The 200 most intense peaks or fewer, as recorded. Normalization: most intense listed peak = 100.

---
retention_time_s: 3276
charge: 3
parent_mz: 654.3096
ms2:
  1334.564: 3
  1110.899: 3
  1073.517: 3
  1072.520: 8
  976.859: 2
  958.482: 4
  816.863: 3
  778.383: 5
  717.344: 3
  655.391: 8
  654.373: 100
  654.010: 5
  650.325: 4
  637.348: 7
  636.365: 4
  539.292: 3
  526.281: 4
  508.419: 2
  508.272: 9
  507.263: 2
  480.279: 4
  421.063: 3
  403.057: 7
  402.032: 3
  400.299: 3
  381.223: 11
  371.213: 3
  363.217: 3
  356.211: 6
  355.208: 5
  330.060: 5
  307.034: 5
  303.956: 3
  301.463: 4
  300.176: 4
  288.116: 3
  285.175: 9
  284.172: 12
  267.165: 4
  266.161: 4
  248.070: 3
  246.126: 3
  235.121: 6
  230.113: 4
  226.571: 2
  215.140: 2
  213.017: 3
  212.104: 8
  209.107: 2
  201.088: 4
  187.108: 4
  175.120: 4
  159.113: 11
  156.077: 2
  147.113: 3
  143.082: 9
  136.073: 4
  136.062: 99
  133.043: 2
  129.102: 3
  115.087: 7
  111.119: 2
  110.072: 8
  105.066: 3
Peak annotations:
147.11: y1 +K
284.17: y2 +H
381.22: y3 +P
539.29: y5 +GT
958.48: y8 +YQQ
1072.52: y9 +N
816.86: y14 2+
143.08: b2 +AA
230.11: b3 +S
129.10: y1-H2O
266.16: y2-H2O
650.33: y6-NH3
778.38: y7-NH3
212.10: b3-H2O
115.09: a2
288.12: AES internal
110.07: imm(H)
133.04: imm(C(cam))
136.07: imm(Y)
1073.52: y9 M+1
Best match: AASVAESC[Carbamidomethyl]INYQQGTPHK
Reliability: high
Modified residues: carbamidomethylation on C8
Chemical formula: C82H129N25O29S
Monoisotopic mass: 1959.9109 Da
Error: -2.0 ppm
Bonds covered: 9 of 17
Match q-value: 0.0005
From protein: Latexin (LXN, A0A8D1I9F1)
Location: 13-30
Organism: Sus scrofa
Precursor neutral mass: 1959.907 Da
Order not fixed by the main ion series: A5-I9, Y11-Q13, G14-T15

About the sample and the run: Sampled organism(s): Sus scrofa domesticus. For digestion, trypsin was used. Run on Q Exactive HF, fragmented with HCD.